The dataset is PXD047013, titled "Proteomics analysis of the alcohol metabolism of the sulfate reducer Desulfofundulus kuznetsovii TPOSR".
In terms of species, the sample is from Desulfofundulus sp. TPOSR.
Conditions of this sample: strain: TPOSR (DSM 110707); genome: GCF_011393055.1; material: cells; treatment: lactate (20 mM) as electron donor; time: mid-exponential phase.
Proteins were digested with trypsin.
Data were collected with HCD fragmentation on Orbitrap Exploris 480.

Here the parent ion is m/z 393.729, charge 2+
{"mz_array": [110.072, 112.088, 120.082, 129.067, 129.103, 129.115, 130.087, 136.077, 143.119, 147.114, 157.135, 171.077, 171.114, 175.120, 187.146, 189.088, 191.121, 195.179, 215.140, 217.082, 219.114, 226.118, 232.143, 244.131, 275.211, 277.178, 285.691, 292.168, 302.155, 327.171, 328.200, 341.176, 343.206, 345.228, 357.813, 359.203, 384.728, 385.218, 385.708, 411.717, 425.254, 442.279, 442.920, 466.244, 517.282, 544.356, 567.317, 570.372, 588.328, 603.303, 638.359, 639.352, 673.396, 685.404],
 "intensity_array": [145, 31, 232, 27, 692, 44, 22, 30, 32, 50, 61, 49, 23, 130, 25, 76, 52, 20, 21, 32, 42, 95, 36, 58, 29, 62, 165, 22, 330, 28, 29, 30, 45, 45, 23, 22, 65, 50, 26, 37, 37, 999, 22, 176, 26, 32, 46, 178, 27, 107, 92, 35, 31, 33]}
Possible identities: {"TDKPLGR": 0.99}
PTMs: none
Matched intensity: 45%
Bond coverage: 6 of 6
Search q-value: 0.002
Observed mass: 785.443 Da
Termini: one end was not made by the enzyme
Peak identities: 112.088 -> immonium R-NH3 | 129.115 -> immonium R | 143.119 -> int. LG-CO | 171.114 -> int. LG | 175.120 -> y1+ | 189.088 -> a2+ | 217.082 -> b2+ | 232.143 -> y2+ | 244.131 -> int. DK | 277.178 -> y5-NH3++ | 285.691 -> y5++ | 327.171 -> b3-H2O+ | 328.200 -> y3-NH3+ | 343.206 -> y6++ | 345.228 -> y3+ | 384.728 -> parent-H2O++ | 385.218 -> parent-NH3++ | 425.254 -> y4-NH3+ | 442.279 -> y4+ | 570.372 -> y5+ | 685.404 -> y6+